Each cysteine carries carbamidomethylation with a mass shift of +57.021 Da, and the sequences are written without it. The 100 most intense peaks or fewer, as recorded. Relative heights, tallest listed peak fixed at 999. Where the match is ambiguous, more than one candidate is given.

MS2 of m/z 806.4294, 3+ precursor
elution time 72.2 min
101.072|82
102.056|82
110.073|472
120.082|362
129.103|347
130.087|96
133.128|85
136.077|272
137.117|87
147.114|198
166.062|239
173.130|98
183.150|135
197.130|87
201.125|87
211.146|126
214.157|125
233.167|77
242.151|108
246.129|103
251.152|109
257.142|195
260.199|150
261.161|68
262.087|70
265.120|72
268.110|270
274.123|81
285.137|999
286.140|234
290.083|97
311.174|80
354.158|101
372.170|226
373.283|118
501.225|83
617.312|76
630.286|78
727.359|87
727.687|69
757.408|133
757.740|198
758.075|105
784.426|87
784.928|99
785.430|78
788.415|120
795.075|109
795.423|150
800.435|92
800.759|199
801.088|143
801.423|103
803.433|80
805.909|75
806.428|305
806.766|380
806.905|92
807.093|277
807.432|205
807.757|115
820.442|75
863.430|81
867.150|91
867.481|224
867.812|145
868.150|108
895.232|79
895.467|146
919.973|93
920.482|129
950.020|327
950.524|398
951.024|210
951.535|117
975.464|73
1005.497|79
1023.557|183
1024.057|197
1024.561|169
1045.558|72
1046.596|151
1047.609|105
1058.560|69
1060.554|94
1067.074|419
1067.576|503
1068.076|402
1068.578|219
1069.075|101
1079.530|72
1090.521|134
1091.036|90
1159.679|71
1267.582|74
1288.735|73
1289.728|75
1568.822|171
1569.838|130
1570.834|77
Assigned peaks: 102.06 (imm E) | 110.07 (imm H) | 120.08 (imm F) | 129.10 (y1-H2O+) | 130.09 (y1-NH3+) | 136.08 (imm Y) | 147.11 (y1+) | 173.13 (int(LS-CO)) | 201.13 (int(LS)) | 257.14 (a2+) | 260.20 (y2+) | 285.14 (b2+) | 286.14 (b2+ 13C) | 311.17 (int(PNV)) | 354.16 (b3-H2O+) | 372.17 (b3+) | 373.28 (y3+) | 501.23 (b4-H2O+) | 757.41 (y19+++) | 757.74 (y19+++ 13C) | 758.08 (y19+++ 13C2) | 800.76 (prec-NH3+++) | 801.09 (prec-NH3+++ 13C) | 801.42 (prec-NH3+++ 13C2) | 806.43 (prec+++) | 806.77 (prec+++ 13C) | 807.09 (prec+++ 13C2) | 807.43 (prec+++ 13C3) | 950.02 (y16++) | 950.52 (y16++ 13C) | 951.02 (y16++ 13C2) | 1023.56 (y17++) | 1024.06 (y17++ 13C) | 1024.56 (y17++ 13C2) | 1058.56 (y18-NH3++) | 1067.07 (y18++) | 1067.58 (y18++ 13C) | 1068.08 (y18++ 13C2) | 1068.58 (y18++ 13C3) | 1079.53 (b18++) | 1288.74 (y11+) | 1289.73 (y11+ 13C)
Interpretation: FHSFPNVYHELSKTELDILK - 0.99
Chemical formula: C113H169N27O32
Calculated mass: 2416.2427 Da
Backbone bonds with an ion: 8 of 19
From protein: Lysophospholipase-like protein 1 (LYPLAL1, Q5VWZ2)
Position in protein: 203-222
Neutral mass: 2416.266 Da
Order not fixed by the main ion series: P5-H9, E10-D17

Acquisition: The origin of the sample is Homo sapiens. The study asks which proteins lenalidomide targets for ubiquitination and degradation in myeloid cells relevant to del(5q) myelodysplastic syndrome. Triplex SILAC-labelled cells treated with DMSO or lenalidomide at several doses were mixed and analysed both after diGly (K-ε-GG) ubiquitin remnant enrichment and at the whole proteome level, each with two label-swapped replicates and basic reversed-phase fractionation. The digest was prepared with trypsin. The method of fragmentation was HCD.